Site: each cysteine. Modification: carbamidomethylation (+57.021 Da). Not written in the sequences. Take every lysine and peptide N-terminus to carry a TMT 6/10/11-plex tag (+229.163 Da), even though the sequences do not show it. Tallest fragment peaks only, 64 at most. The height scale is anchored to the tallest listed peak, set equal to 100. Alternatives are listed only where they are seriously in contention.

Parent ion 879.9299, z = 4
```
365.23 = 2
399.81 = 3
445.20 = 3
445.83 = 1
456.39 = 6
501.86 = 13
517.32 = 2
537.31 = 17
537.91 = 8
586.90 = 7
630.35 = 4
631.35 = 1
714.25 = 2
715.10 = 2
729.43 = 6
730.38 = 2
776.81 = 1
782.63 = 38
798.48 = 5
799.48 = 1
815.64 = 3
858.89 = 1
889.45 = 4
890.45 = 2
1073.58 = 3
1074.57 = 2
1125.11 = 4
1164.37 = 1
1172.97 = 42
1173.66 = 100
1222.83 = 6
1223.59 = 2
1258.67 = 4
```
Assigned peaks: 1172.97: y20^2 | 782.63: y20^3 | 1222.83: y21^2 | 815.64: y21^3 | 517.32: b3 | 630.35: b4 | 729.43: b5 | 889.45: b6 | 445.20: b6^2 | 501.86: b7^2 | 1073.58: b8 | 537.31: b8^2 | 586.90: b9^2 | 631.35: b4 13C | 730.38: b5 13C | 890.45: b6 13C | 1074.57: b8 13C
Shortlist: {"ASEIVCLAVPPPDTHGFEHTFEVYTEGER": "90%"}
Modified residues: only the fixed ones
Calculated monoisotopic mass: 3515.6870 Da
Intensity explained: 52%
Bonds covered: 7 of 28
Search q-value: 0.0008
Protein match: Arf-GAP with Rho-GAP domain, ANK repeat and PH domain-containing protein 1 (ARAP1, Q96P48)
Location: 798-826
Organism: Homo sapiens
Neutral mass: 3515.690 Da

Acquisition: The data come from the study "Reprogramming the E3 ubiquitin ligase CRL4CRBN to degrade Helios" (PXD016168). Derived from Homo sapiens. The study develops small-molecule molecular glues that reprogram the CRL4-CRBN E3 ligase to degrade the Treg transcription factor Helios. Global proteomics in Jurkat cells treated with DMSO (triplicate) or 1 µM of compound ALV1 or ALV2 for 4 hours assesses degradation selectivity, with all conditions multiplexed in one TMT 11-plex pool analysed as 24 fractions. Urea lysis, reduction/alkylation, methanol/chloroform precipitation, LysC/trypsin digestion, TMT 11-plex labelling, high-pH reversed-phase fractionation into 24 pooled fractions; nanoLC 190 min gradient on Orbitrap Fusion Lumos. Conditions of this sample: run type: fraction series; strain: Jurkat; material: cells; health: T-cell acute lymphoblastic leukemia cell line; time: 4 hours; tmt channels: vehicle (DMSO) x3, ALV1 1 µM, ALV2 1 µM; fraction: 6. For digestion, trypsin was used. Mass spectrometer: Orbitrap Fusion Lumos. Fragmentation method: CID. Expect fragment mass errors of up to 0.5 m/z.